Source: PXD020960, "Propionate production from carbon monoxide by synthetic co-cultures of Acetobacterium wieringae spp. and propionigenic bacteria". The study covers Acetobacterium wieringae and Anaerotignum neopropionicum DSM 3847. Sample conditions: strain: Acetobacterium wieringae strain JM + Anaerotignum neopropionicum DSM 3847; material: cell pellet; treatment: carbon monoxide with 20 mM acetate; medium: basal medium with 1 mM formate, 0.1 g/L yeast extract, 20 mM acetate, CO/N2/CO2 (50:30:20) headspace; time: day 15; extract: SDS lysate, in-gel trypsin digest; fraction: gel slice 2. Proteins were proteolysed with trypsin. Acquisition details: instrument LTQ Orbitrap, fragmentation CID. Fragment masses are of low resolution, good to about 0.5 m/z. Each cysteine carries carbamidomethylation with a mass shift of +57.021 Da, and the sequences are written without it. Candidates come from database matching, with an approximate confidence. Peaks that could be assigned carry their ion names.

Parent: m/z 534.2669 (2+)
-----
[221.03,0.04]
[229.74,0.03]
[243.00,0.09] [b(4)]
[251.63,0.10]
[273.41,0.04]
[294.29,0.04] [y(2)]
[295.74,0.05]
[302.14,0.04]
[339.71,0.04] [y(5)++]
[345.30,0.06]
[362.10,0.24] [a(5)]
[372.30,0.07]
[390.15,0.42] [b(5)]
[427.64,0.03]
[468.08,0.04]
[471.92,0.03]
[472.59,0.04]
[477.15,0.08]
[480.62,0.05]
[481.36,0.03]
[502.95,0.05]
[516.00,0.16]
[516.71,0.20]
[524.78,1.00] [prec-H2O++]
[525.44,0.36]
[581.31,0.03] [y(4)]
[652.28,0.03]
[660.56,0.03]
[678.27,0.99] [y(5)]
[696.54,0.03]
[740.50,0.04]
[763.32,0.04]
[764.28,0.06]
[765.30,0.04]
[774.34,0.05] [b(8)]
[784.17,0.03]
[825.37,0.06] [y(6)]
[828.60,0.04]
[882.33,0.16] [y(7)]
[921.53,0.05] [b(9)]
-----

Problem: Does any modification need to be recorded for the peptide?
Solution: None.

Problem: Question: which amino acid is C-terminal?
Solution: Lysine (K).

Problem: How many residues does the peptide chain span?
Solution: Length: 10 residues.

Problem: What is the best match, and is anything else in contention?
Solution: GGAGFPTWFK (almost certain)